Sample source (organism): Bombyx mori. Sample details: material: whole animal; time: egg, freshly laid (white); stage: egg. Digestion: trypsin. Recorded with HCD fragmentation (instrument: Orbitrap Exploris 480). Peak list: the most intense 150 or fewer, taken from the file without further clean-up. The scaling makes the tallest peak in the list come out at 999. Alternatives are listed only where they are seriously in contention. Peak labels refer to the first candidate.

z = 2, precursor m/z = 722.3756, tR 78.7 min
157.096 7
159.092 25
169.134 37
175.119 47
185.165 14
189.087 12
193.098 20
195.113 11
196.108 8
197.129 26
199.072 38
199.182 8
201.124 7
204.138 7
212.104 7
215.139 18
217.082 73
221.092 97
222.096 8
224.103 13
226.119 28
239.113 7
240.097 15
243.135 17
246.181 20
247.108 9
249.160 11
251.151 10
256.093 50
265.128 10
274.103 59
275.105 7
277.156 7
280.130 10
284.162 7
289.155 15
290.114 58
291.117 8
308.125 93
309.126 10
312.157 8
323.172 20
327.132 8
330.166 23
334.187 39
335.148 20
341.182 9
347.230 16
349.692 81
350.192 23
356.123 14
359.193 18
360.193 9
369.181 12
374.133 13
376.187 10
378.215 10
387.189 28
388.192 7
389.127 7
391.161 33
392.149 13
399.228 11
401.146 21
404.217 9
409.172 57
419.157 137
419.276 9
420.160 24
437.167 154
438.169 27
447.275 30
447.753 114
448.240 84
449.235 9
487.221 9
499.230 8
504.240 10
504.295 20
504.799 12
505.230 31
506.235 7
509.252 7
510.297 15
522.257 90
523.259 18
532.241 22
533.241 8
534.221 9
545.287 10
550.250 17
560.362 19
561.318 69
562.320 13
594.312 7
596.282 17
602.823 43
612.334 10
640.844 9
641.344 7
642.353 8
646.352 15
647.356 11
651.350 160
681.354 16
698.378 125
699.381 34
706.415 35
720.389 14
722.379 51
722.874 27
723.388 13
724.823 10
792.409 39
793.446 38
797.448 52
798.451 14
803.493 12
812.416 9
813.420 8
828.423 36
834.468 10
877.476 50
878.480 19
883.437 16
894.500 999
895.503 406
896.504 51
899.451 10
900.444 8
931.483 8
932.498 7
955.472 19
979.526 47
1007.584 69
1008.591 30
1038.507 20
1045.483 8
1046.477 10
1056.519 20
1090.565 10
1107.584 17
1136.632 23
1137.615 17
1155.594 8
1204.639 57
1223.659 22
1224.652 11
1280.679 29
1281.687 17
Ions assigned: 169.134 is internal-PV-CO, 175.119 is y(1)+, 189.087 is internal-SE-CO, 193.098 is a(2)+, 197.129 is internal-PV, 199.072 is internal-SE-H2O, 215.139 is internal-EI-CO, 217.082 is internal-SE, 221.092 is b(2)+, 222.096 is b(2)+ iso1, 243.135 is internal-EI, 251.151 is internal-HI, 256.093 is internal-GSE-H2O, 274.103 is internal-GSE, 275.105 is internal-GSE iso1, 280.130 is a(3)+, 290.114 is b(3)-H2O+, 291.117 is b(3)-H2O+ iso1, 308.125 is b(3)+, 309.126 is b(3)+ iso1, 312.157 is internal-SEI-H2O, 330.166 is internal-SEI, 334.187 is internal-PVH, 335.148 is y(2)+, 387.189 is internal-GSEI, 388.192 is internal-GSEI iso1, 399.228 is y(6)++, 409.172 is a(4)+, 419.157 is b(4)-H2O+, 420.160 is b(4)-H2O+ iso1, 437.167 is b(4)+, 438.169 is b(4)+ iso1, 447.275 is internal-IPVH, 447.753 is y(7)++, 504.295 is y(8)++, 504.799 is y(8)++ iso1, 522.257 is a(5)+, 523.259 is a(5)+ iso1, 532.241 is b(5)-H2O+, 533.241 is b(5)-H2O+ iso1, 550.250 is b(5)+, 561.318 is y(4)+, 562.320 is y(4)+ iso1, 612.334 is y(10)++, 640.844 is y(11)++, 641.344 is y(11)++ iso1, 681.354 is y(5)-NH3+, 698.378 is y(5)+, 699.381 is y(5)+ iso1, 720.389 is internal-PVHILC(cam), 722.379 is parent++, 722.874 is parent++ iso1, 797.448 is y(6)+, 798.451 is y(6)+ iso1, 877.476 is y(7)-NH3+, 878.480 is y(7)-NH3+ iso1, 883.437 is b(8)+, 894.500 is y(7)+, 895.503 is y(7)+ iso1, 896.504 is y(7)+ iso2, 1007.584 is y(8)+, 1008.591 is y(8)+ iso1, 1136.632 is y(9)+, 1223.659 is y(10)+, 1224.652 is y(10)+ iso1, 1280.679 is y(11)+, 1281.687 is y(11)+ iso1
Assignment: YGSEIPVHILC(cam)R (0.99)
Modifications: carbamidomethylation on C11; Monoisotopic mass: 1442.7340 Da; Error: +1.8 ppm; Share of listed intensity explained: 71%; From protein: Proteasome subunit alpha type (732998, Q1HPR1)